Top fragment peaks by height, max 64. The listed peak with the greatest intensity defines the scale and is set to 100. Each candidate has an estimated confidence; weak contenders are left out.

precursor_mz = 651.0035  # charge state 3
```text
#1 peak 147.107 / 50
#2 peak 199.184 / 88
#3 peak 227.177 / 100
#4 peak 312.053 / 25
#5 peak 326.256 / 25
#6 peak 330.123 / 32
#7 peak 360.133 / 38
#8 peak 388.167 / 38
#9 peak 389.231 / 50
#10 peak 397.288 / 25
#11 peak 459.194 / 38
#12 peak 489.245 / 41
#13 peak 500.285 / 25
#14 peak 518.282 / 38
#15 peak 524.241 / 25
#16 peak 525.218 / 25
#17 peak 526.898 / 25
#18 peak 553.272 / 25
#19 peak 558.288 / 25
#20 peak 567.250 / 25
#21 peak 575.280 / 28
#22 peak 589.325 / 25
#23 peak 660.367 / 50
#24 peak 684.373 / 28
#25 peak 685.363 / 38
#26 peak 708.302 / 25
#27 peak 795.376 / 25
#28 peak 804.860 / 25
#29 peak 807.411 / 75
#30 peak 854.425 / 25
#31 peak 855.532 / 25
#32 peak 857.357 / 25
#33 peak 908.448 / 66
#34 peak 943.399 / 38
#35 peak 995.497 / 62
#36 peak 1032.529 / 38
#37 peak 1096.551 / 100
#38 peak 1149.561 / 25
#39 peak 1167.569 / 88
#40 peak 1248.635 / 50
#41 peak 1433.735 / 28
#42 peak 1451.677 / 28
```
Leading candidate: IIVACGGAVATSTM(ox)AAEEIK, probability 90%
Molecular formula: C82H143N21O29S2; Theoretical neutral mass: 1949.9802 Da; Bond coverage: 12 of 19; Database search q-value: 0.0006; Measured neutral mass: 1949.989 Da; Order taken from the database: V3-A4, G6-A8, E17-K20
Matched peaks:
518.282 → y4
589.325 → y5
660.367 → y6
807.411 → y7
908.448 → y8
995.497 → y9
1096.551 → y10
1167.569 → y11
1451.677 → y15
227.177 → b2
397.288 → b4
500.285 → b5
685.363 → b8
1433.735 → b16
489.245 → y9-H2O²⁺
1032.529 → y10-CH4SO
1149.561 → y11-H2O
575.280 → y11-H2O²⁺
1248.635 → y12-H2O
804.860 → y17-NH3²⁺
199.184 → a2

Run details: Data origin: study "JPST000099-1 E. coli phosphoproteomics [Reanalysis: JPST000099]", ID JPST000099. The sample was obtained from Escherichia coli. Sample conditions: extract: phosphopeptide enrichment. Proteins were proteolysed with trypsin. Data were collected on TripleTOF 5600.